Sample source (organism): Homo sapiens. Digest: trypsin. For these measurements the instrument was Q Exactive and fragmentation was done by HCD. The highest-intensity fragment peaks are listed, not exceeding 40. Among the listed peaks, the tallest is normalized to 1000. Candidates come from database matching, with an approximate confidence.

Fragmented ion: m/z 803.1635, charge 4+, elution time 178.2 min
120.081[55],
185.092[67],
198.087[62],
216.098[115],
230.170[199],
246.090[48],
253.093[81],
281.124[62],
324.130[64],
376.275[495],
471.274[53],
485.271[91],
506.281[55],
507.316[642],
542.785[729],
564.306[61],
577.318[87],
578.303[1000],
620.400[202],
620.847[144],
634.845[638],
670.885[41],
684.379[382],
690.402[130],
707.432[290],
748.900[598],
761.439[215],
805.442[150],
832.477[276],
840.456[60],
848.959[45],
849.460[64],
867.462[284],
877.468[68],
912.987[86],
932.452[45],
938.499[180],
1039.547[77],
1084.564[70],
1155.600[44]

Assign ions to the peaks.
376.275: y1; 507.316: y2; 620.400: y3; 707.432: y4; 867.462: y5; 938.499: y6; 1039.547: y7; 506.281: b2; 577.318: b3; 690.402: b4; 761.439: b5; 832.477: b6; 485.271: b7^2+; 1084.564: b8; 542.785: b8^2+; 1155.600: b9; 578.303: b9^2+; 634.845: b10^2+; 684.379: b11^2+; 748.900: b12^2+; 805.442: b13^2+; 848.959: b14^2+; 877.468: b15^2+; 912.987: b16^2+; 849.460: y5-H2O; 198.087: int NT-H2O; 216.098: int NT; 246.090: int MN; 253.093: int HD; 324.130: int AHD; 120.081: immonium F; 230.170: tag ion

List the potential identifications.
[TMT6plex]-FEALAAHDALVELSGAMNTTAC[Carbamidomethyl]SLMK[TMT6plex] (confidence 0.99)

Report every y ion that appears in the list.
y1, y2, y3, y4, y5, y6 and y7.